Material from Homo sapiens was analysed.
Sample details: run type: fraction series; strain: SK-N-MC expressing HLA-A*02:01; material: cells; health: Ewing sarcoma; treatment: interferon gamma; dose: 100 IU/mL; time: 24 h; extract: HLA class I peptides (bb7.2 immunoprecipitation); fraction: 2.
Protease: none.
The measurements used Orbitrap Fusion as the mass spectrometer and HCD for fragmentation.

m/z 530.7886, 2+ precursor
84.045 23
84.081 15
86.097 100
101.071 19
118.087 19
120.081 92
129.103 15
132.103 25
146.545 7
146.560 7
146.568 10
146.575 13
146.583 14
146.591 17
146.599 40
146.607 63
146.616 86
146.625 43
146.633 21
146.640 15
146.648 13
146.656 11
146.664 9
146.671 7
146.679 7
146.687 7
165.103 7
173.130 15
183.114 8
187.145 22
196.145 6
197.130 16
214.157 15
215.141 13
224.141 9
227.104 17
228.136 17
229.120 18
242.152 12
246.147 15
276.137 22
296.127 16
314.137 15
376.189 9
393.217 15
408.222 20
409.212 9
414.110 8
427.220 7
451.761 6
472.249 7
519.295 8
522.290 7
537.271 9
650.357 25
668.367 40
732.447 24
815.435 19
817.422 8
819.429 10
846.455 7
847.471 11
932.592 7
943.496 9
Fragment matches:
| m/z | ion |
|---|---|
| 84.05 | immonium E-H2O |
| 86.10 | immonium L/I |
| 101.07 | a1 |
| 118.09 | y1 |
| 120.08 | immonium F |
| 214.16 | a2 |
| 224.14 | b2-H2O |
| 228.14 | y2-H2O |
| 229.12 | y2-NH3 |
| 242.15 | b2 |
| 246.15 | y2 |
| 296.13 | internal-PES-H2O |
| 314.14 | internal-PES |
| 376.19 | y3-NH3 |
| 393.22 | y3 |
| 427.22 | internal-LPES |
| 537.27 | b5-H2O |
| 650.36 | b6-H2O |
| 668.37 | b6 |
| 815.44 | b7 |
| 819.43 | y7 |
| 943.50 | b8 |
Best match: QLPESIFQV 99%
Calculated monoisotopic mass: 1059.5601 Da
Precursor error: +2.4 ppm
Matched intensity: 42%
Bond coverage: 4 of 8
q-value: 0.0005
Species: Homo sapiens
Residues whose order the peaks leave open: Q1-L2, P3-I6